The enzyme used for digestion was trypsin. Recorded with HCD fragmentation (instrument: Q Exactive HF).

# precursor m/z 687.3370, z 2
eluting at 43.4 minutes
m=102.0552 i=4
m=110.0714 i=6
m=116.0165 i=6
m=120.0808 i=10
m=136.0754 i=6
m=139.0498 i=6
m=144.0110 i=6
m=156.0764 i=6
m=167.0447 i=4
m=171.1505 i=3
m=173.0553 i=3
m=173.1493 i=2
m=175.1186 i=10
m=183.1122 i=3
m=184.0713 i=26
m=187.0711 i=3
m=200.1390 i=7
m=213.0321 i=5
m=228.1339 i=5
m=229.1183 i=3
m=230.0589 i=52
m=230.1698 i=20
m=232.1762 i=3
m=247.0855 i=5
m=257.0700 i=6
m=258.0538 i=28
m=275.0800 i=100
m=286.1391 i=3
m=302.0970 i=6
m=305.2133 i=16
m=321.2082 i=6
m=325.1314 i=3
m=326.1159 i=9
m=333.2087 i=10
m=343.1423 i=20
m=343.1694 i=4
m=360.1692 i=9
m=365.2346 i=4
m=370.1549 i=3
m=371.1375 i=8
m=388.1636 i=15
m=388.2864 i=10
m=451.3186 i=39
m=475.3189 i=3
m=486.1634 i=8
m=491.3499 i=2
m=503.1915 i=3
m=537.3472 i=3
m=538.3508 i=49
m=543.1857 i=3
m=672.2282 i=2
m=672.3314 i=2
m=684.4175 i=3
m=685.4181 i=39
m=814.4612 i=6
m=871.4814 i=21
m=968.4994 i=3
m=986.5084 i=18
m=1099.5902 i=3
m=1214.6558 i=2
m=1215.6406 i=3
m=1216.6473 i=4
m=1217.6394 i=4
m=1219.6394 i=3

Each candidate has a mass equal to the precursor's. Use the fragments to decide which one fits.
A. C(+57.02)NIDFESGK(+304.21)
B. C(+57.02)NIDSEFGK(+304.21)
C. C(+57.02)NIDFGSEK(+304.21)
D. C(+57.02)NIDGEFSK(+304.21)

D, i.e. C(+57.02)NIDGEFSK(+304.21). Counting the matched b and y ions gives 7 for A, 7 for B, 7 for C and 10 for D.

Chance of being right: 0.99
Assignments: b2 275.0800; y2 538.3508; y3 685.4181; y1 451.3186; b2-NH3 258.0538; y5 871.4814; y6 986.5084; tag ion 305.2133; b3 388.1636; F immonium 120.0808; a3 360.1692; b3-NH3 371.1375; b4-NH3 486.1634; int NI-CO 200.1390; int DGE 302.0970; y4 814.4612; b2-H2O 257.0700; int NI 228.1339; a2 247.0855; E immonium 102.0552; int ID 229.1183; int GE 187.0711; b4 503.1915; y6-H2O 968.4994; y7 1099.5902; b5-NH3 543.1857; int IDG 286.1391; int DG 173.0553; b3-H2O 370.1549; b6-NH3 672.2282